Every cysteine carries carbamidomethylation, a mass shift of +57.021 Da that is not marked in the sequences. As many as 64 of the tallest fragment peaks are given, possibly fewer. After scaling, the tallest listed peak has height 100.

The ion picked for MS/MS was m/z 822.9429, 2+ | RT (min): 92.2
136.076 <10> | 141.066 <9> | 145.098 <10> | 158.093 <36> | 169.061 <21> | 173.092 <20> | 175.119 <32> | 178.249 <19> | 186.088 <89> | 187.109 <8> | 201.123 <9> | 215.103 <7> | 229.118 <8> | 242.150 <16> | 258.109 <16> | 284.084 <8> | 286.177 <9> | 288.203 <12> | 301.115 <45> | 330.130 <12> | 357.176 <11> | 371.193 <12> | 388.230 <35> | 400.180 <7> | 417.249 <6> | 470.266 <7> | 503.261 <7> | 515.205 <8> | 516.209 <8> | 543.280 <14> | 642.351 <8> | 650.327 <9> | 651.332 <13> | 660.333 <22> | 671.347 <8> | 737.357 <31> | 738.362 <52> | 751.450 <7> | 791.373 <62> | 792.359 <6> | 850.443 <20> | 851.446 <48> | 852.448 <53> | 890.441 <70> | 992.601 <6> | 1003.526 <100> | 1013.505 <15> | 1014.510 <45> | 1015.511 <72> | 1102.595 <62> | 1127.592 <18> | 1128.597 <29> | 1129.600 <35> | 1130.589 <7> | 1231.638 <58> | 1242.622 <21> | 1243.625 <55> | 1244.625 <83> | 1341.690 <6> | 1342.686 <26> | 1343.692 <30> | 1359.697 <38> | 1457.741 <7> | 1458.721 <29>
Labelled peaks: a2 145.098, y1-NH3 158.093, b2 173.092, y1 175.119, b3 286.177, y2 288.203, internal QEV 357.176, internal IQE 371.193, y3 417.249, b5 543.280, b6 642.351, y5 660.333, y11-H2O^2 671.347, y6 791.373, y7 890.441, y8 1003.526, y9 1102.595, y10 1231.638, y11-H2O 1341.690, y11 1359.697
Best hit: TAIQEVLVMNEELR (good)
Modified residues: none | Formula: C70H121N19O24S | Calculated mass: 1643.8553 Da | Mass error: +9.7 ppm | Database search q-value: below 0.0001

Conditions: The sample analysed here came from Moorella thermoacetica ATCC 39073. Experimental condition: strain: ATCC 39073. Proteins were subjected to digestion with trypsin. Acquisition: HCD on Orbitrap Fusion Lumos.